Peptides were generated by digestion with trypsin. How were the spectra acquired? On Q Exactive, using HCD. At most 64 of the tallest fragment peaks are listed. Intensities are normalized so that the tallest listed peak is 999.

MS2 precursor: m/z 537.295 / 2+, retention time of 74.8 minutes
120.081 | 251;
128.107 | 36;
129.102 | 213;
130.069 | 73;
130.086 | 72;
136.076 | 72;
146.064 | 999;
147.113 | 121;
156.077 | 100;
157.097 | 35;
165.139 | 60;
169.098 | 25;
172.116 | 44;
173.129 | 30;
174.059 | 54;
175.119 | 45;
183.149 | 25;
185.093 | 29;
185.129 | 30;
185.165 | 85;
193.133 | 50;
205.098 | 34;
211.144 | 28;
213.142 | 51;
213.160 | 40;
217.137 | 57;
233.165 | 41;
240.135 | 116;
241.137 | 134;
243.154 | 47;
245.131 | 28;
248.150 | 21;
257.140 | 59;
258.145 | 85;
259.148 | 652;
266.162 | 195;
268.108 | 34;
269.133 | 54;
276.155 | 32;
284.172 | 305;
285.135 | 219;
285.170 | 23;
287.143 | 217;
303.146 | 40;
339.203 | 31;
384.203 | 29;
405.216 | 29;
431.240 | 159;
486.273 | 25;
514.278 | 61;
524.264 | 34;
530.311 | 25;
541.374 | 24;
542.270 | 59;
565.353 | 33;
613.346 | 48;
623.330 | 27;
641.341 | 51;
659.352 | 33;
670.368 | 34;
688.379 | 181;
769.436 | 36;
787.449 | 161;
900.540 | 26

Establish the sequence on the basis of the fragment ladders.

The 2+ precursor at m/z 537.295 corresponds to a neutral mass of 1072.575 Da.

The y series goes from the C-terminus, and its starting value is water plus a proton (19.018):
y1 147.113: +128.095 = K
y2 284.172: +137.059 = H
y3 431.240: +147.068 = F
y4 530.311: +99.071 = V
y6 688.379: +158.068 = a gap, perhaps A + S, or G + T
y7 787.449: +99.070 = V
y8 900.540: +113.091 = L/I
Last y ion to whole peptide (MH+): 173.04 = M with the terminal +42.01

b-ion series, N-terminus onward, starting at 1.007 (a proton):
b1 174.059: +173.052 = M with the terminal +42.01
b2 287.143: +113.084 = L/I

These singly charged ions give only part of the sequence: [Acetyl]-MLV[gap 158.068]VFHK. Any L could be I.

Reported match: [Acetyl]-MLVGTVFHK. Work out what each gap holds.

The gap of 158.068 is GT, calculated 158.069.
Its calculated mass is 1072.574 Da, and the precursor gives 1072.575.

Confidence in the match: fairly confident
Marked peaks:
m/z 147.113: y1
m/z 284.172: y2
m/z 431.240: y3
m/z 530.311: y4
m/z 688.379: y6
m/z 787.449: y7
m/z 900.540: y8
m/z 174.059: b1
m/z 287.143: b2
m/z 129.102: y1-H2O
m/z 130.086: y1-NH3
m/z 266.162: y2-H2O
m/z 613.346: y5-H2O
m/z 670.368: y6-H2O
m/z 769.436: y7-H2O
m/z 269.133: b2-H2O
m/z 146.064: a1
m/z 259.148: a2
m/z 157.097: int(VG)
m/z 185.165: int(LV-CO)
m/z 213.160: int(LV)
m/z 240.135: int(VGT-H2O)
m/z 257.140: int(FH-CO)
m/z 258.145: int(VGT)
m/z 285.135: int(FH)
m/z 384.203: int(VFH)
m/z 405.216: int(GTVF)
m/z 120.081: Imm-F